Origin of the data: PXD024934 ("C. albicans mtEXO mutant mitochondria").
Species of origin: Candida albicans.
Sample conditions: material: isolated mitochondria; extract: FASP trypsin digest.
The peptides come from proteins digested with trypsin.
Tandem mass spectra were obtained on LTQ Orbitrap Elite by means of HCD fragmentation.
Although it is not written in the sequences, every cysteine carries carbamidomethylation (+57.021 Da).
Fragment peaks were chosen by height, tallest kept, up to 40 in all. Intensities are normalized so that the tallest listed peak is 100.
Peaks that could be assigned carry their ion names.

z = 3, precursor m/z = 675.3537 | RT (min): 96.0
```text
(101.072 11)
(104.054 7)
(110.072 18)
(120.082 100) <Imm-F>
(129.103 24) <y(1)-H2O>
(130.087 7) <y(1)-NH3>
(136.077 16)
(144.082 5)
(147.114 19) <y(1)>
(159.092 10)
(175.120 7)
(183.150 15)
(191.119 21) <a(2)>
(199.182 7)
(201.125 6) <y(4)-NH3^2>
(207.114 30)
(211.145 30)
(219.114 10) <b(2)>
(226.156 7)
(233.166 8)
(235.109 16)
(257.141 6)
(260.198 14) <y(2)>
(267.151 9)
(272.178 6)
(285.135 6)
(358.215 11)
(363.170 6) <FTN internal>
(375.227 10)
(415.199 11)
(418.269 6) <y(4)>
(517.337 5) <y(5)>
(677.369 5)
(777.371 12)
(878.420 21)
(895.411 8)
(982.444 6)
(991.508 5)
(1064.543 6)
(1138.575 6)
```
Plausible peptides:
- FANSEEPKEFTNIVGTIK [0.90]
Precursor mass error: +6.4 ppm
Matched intensity: 41%
Backbone bonds with an ion: 5 of 17
Protein's organism: Candida albicans
Residues whose order the peaks leave open: F1-A2, N3-I13, G15-T16